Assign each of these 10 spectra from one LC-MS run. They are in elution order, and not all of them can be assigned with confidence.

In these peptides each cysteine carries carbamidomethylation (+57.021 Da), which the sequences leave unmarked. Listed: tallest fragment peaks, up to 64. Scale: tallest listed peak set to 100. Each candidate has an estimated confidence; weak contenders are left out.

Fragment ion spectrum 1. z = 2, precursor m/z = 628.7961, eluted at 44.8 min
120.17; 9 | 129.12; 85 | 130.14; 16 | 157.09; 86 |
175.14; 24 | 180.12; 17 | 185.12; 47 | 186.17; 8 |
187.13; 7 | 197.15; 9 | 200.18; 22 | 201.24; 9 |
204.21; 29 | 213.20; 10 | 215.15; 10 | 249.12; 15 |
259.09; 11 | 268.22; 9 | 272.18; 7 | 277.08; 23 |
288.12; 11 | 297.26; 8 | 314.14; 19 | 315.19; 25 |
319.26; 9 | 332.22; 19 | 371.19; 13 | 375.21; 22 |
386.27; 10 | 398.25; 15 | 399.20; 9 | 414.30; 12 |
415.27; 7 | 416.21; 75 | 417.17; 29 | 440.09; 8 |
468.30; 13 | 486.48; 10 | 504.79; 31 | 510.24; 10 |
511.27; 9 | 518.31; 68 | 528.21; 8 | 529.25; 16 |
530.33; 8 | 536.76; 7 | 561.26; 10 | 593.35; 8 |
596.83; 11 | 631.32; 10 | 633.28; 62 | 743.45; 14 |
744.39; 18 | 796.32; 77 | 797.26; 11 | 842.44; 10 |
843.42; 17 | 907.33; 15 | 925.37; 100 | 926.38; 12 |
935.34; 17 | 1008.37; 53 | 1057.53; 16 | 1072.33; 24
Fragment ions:
- 175.14: y1 +R
- 288.12: y2 +L
- 375.21: y3 +S
- 518.31: y4 +E[Methyl]
- 633.28: y5 +D
- 796.32: y6 +Y
- 925.37: y7 +E
- 1072.33: y8 +M[Oxidation]
- 536.76: y8++
- 593.35: y9++ +L
- 185.12: b2 +AL
- 332.22: b3 +M[Oxidation]
- 314.14: b3-H2O
- 157.09: a2 or y1-H2O
- 797.26: y6 isotope
- 926.38: y7 isotope
Plausible peptides:
1. ALM[Oxidation]EYDE[Methyl]SLR, 0.90

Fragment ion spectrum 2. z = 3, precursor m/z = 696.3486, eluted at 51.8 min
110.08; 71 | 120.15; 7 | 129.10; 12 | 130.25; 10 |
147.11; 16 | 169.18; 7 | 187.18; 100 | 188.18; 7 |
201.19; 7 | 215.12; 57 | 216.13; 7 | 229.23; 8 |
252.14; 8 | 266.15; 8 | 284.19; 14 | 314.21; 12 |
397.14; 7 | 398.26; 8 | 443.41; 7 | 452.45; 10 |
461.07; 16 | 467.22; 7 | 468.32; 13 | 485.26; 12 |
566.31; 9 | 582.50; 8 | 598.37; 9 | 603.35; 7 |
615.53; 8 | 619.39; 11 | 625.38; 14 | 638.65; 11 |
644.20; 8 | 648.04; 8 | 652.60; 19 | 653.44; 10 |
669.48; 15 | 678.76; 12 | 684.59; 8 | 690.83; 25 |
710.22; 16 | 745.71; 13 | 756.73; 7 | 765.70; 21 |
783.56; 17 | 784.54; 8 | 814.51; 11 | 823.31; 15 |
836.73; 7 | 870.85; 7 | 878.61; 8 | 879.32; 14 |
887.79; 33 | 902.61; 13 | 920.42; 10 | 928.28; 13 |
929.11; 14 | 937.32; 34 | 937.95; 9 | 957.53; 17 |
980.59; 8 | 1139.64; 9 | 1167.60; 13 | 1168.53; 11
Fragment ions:
- 147.11: y1 +K
- 284.19: y2 +H
- 398.26: y3 +N
- 485.26: y4 +S
- 598.37: y5 +L
- 669.48: y6 +A
- 783.56: y7 +N
- 920.42: y8 +H
- 765.70: y13++
- 823.31: y14++ +D
- 887.79: y15++ +E
- 937.32: y16++ +V
- 625.38: y16+++
- 215.12: b2 +DV
- 314.21: b3 +V
- 443.41: b4 +E
- 957.53: b8
- 1167.60: b10 +PL
- 710.22: b12++ +HN
- 745.71: b13++ +A
- 902.61: b16++ +LSN
- 129.10: y1-H2O
- 266.15: y2-H2O
- 467.22: y4-H2O
- 878.61: y15-H2O++
- 187.18: a2
- 110.08: imm(H)
- 784.54: y7 isotope
- 1168.53: b10 isotope
Plausible peptides:
1. DVVEDN[Deamidated]RQPLHNALSNHK, 0.45
2. DVVEDNRQ[Deamidated]PLHNALSNHK, 0.45

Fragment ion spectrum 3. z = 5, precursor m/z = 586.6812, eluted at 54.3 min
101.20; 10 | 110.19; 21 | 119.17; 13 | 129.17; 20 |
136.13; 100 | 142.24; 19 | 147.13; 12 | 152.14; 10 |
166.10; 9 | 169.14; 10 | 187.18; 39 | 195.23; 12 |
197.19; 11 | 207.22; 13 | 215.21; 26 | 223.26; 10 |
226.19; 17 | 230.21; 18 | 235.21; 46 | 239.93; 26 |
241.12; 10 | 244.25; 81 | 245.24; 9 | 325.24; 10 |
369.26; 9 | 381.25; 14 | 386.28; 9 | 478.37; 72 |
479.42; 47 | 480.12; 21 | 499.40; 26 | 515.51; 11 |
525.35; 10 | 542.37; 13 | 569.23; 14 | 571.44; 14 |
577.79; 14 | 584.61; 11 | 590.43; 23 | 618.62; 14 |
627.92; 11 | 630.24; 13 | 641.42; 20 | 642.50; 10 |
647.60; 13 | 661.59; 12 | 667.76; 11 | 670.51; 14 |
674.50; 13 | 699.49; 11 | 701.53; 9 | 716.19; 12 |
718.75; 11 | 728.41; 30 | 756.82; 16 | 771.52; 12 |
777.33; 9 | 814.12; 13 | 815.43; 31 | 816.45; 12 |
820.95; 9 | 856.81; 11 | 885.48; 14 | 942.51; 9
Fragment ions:
- 147.13: y1 +K
- 244.25: y2 +P
- 381.25: y3 +H
- 478.37: y4 +P
- 239.93: y4++
- 641.42: y5 +Y
- 728.41: y6 +S
- 815.43: y7 +S
- 647.60: y12++
- 215.21: b2 +LT
- 129.17: y1-H2O
- 226.19: y2-H2O
- 197.19: b2-H2O
- 325.24: b3-H2O
- 187.18: a2
- 110.19: imm(H)
- 136.13: imm(Y)
- 642.50: y5 isotope
- 816.45: y7 isotope
Plausible peptides:
1. LTQEQM[Oxidation]DNFRQEVHGNGLSSYPHPK isolated at M+1, 0.95

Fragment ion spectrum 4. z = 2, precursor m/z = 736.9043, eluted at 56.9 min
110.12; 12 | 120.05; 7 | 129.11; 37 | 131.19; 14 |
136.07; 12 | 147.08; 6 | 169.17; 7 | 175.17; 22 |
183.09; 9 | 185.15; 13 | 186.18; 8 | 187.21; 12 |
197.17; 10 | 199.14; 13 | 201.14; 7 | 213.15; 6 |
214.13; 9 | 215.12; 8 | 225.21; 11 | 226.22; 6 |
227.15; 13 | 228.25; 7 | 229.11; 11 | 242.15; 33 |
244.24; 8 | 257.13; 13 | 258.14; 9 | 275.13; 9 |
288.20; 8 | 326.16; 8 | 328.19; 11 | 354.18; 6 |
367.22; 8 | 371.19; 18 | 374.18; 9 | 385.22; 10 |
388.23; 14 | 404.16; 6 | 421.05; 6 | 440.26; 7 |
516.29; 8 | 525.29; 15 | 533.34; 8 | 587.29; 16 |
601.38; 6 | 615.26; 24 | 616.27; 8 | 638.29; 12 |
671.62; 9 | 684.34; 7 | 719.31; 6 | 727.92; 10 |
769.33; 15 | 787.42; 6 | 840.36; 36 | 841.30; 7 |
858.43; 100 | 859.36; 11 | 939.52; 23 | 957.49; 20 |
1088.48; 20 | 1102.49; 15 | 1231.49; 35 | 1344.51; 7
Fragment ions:
- 175.17: y1 +R
- 533.34: y4 +CVV
- 858.43: y7 +PVE
- 957.49: y8 +V
- 1088.48: y9 +M
- 1231.49: y10 +E[Methyl]
- 242.15: b2 +KL
- 385.22: b3 +E[Methyl]
- 516.29: b4 +M
- 615.26: b5 +V
- 257.13: y2-NH3
- 840.36: y7-H2O
- 939.52: y8-H2O
- 225.21: b2-NH3
- 367.22: b3-H2O
- 214.13: a2
- 587.29: a5
- 684.34: a6
- 727.92: precursor-H2O++
- 859.36: y7 isotope
Plausible peptides:
1. KLE[Methyl]MVPVECVVR, 0.85

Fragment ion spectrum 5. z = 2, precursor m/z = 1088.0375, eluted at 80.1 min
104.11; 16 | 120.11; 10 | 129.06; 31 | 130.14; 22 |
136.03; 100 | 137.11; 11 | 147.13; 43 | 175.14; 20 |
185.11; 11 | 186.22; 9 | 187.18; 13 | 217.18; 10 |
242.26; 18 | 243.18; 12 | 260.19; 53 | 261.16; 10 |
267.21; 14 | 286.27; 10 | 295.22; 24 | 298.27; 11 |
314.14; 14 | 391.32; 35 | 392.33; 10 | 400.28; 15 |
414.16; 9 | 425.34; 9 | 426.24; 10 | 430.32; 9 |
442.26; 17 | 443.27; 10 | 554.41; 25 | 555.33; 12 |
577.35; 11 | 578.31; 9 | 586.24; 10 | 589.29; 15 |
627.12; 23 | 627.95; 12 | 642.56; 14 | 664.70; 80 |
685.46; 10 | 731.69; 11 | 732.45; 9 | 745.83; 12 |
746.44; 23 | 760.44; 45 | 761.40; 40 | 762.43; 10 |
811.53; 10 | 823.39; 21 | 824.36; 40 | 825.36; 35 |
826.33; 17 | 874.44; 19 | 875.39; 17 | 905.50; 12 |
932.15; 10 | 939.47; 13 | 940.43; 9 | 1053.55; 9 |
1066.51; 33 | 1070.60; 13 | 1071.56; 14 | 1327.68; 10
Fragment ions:
- 147.13: y1 +K
- 260.19: y2 +L
- 391.32: y3 +M
- 554.41: y4 +Y
- 685.46: y5 +M
- 905.50: y7 +GY
- 185.11: b2 +[Delta:H(2)C(2)]-TG
- 314.14: b3 +E
- 442.26: b4 +Q
- 589.29: b5 +F
- 874.44: b7 +ER
- 1070.60: b9 +PV
- 1327.68: b12 +TVG
- 664.70: b12++
- 811.53: b14++ +YM
- 129.06: y1-H2O
- 242.26: y2-H2O
- 1053.55: b9-NH3
- 414.16: a4
- 104.11: imm(M)
- 120.11: imm(F)
- 136.03: imm(Y)
- 392.33: y3 isotope
- 555.33: y4 isotope
Plausible peptides:
1. [Delta:H(2)C(2)]-TGEQFERPVTVGYMYMLK, 0.80

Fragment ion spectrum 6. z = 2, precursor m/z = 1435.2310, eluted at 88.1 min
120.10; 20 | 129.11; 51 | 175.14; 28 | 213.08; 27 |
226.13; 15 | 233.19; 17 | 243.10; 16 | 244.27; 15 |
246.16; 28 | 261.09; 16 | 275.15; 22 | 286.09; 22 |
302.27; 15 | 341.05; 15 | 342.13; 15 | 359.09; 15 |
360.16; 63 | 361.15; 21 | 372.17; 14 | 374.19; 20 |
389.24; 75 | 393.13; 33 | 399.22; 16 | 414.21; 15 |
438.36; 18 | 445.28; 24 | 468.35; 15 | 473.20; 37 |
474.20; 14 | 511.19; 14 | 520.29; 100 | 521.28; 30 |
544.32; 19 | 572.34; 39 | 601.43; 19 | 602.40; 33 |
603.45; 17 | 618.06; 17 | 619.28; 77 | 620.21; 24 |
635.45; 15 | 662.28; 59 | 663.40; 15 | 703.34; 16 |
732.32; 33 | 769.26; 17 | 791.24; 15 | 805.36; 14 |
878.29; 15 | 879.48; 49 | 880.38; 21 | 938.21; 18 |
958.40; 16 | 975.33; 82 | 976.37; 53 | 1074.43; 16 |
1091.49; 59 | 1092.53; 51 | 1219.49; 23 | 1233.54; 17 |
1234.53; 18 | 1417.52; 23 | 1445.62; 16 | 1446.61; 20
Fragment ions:
- 275.15: y3 +GAK
- 389.24: y4 +N
- 520.29: y5 +M
- 619.28: y6 +V
- 732.32: y7 +I
- 879.48: y8 +F
- 1091.49: y10 +PD
- 1219.49: y11 +K
- 246.16: b2 +NM
- 393.13: b3 +F
- 662.28: b5 +IR
- 975.33: b8 +PTD
- 1233.54: b10 +EE
- 1445.62: b12 +LV
- 129.11: y1-H2O
- 372.17: y4-NH3
- 1074.43: y10-NH3
- 958.40: b8-NH3
- 120.10: imm(F)
- 521.28: y5 isotope
- 620.21: y6 isotope
- 663.40: b5 isotope
- 880.38: y8 isotope
- 976.37: b8 isotope
- 1092.53: y10 isotope
Plausible peptides:
1. NMFIRPTDEELVGFKPDFIVMNGAK isolated at M+1, 0.99

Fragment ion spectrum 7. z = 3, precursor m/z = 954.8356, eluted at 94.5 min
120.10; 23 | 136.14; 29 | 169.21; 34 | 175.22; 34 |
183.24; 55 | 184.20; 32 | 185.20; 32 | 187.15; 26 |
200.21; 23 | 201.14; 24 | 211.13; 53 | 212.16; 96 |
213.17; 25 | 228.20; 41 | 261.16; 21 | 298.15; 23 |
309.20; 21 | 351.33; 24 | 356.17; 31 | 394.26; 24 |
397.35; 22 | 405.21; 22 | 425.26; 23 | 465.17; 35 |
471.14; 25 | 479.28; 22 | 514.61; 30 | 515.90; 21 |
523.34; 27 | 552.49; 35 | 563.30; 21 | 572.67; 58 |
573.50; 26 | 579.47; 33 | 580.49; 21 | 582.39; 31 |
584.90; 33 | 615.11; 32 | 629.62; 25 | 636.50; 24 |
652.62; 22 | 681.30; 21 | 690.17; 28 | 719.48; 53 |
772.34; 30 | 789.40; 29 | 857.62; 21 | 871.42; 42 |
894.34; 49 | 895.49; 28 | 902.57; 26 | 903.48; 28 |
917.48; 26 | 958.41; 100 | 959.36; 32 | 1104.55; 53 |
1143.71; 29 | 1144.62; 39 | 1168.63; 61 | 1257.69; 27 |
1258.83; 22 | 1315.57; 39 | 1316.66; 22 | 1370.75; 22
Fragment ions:
- 175.22: y1 +R
- 772.34: y6
- 871.42: y7 +V
- 958.41: y8 +S
- 1168.63: y10 +PI
- 584.90: y10++
- 228.20: b2 +VQ
- 356.17: b3 +Q
- 582.39: b5 +LI
- 719.48: b6 +H
- 1144.62: b11
- 1257.69: b12 +L
- 629.62: b12++
- 1370.75: b13 +L
- 479.28: y4-NH3
- 211.13: b2-NH3
- 200.21: a2
- 959.36: y8 isotope
- 1258.83: b12 isotope
Plausible peptides:
1. VQQLIHPGAEALLLPNPISVEM[Oxidation]SAM[Dioxidation]R, 0.85

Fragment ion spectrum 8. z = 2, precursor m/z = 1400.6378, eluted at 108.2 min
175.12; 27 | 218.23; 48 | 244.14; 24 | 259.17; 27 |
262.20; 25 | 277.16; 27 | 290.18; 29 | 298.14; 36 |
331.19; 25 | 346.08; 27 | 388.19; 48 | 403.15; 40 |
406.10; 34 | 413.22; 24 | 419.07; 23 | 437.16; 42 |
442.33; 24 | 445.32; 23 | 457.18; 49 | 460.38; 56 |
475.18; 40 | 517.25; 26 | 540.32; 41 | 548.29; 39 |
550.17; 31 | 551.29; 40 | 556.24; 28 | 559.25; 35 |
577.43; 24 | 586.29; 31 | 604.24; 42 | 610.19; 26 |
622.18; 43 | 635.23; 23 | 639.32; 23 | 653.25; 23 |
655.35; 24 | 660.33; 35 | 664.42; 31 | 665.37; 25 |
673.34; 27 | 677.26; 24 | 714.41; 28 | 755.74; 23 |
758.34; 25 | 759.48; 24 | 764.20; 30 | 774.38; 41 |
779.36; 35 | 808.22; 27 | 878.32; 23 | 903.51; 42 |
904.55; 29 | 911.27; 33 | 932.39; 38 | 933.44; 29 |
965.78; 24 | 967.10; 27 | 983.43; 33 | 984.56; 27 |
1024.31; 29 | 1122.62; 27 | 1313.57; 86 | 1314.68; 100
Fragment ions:
- 218.23: y2 +AK
- 331.19: y3 +I
- 460.38: y4 +E
- 559.25: y5 +V
- 660.33: y6 +T
- 774.38: y7 +N
- 903.51: y8 +E
- 1313.57: y12
- 346.08: b3 +SEE
- 475.18: b4 +E
- 622.18: b5 +M[Oxidation]
- 911.27: b7 +CE
- 1024.31: b8 +L
- 442.33: y4-H2O
- 457.18: b4-H2O
- 604.24: b5-H2O
- 764.20: b6-H2O
- 904.55: y8 isotope
Plausible peptides:
1. SEEEM[Oxidation]CELFSDIPEALENTVEIAK isolated at M+1, 0.99

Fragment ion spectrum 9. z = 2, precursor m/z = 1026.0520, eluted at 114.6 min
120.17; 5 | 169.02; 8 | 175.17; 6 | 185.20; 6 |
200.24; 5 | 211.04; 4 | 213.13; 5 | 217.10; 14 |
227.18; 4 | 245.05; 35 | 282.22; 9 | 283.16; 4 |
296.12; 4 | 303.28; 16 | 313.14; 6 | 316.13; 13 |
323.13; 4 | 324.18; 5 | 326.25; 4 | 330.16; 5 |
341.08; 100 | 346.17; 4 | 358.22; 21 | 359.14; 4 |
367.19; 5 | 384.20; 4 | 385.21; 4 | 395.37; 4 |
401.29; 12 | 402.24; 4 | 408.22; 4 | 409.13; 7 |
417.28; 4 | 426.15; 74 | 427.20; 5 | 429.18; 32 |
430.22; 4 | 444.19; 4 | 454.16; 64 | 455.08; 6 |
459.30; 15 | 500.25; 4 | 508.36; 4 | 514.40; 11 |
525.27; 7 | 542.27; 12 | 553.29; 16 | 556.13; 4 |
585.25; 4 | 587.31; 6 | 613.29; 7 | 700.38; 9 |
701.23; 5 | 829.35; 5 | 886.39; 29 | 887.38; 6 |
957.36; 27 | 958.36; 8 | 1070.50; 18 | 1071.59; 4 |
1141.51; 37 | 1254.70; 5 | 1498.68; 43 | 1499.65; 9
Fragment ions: -
Plausible peptides: unknown

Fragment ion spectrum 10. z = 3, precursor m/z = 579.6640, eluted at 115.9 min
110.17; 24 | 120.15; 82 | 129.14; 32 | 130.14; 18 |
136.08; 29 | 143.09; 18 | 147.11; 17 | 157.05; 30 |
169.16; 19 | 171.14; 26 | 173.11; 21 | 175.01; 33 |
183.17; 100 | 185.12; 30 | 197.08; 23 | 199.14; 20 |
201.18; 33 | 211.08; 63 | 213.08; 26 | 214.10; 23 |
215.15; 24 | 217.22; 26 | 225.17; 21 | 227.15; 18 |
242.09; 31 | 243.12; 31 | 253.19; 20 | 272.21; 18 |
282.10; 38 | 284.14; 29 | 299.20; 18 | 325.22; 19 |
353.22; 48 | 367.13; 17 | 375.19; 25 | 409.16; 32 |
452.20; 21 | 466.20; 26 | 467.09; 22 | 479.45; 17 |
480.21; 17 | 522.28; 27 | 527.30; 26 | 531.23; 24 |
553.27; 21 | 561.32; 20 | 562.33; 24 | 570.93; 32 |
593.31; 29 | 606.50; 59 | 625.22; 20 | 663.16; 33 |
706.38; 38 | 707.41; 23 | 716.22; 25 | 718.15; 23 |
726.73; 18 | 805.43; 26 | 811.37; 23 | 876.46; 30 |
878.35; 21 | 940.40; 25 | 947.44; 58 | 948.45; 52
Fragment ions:
- 175.01: y1 +R
- 375.19: y3 +SL
- 811.37: y7
- 940.40: y8 +E
- 527.30: y9++ +L
- 606.50: y11++ +SA
- 663.16: y12++ +I
- 171.14: b2 +LG
- 284.14: b3 +L
- 157.05: y1-H2O
- 143.09: a2
- 625.22: y5 or b12++
- 110.17: imm(H)
Plausible peptides:
1. LGLQISALEADHISLR isolated at M+1, 0.99

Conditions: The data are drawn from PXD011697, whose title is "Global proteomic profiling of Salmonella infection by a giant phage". This sample is of Salmonella phage SPN3US origin. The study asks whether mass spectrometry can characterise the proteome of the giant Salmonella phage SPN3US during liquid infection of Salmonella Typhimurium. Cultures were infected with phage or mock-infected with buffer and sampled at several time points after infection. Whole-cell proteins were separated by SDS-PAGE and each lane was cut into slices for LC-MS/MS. Experimental condition: material: cells; medium: M9CA medium with glucose. Peptides were generated by digestion with trypsin. Instrument for these spectra: Orbitrap Fusion Lumos. Fragment m/z values are accurate only to about 0.5.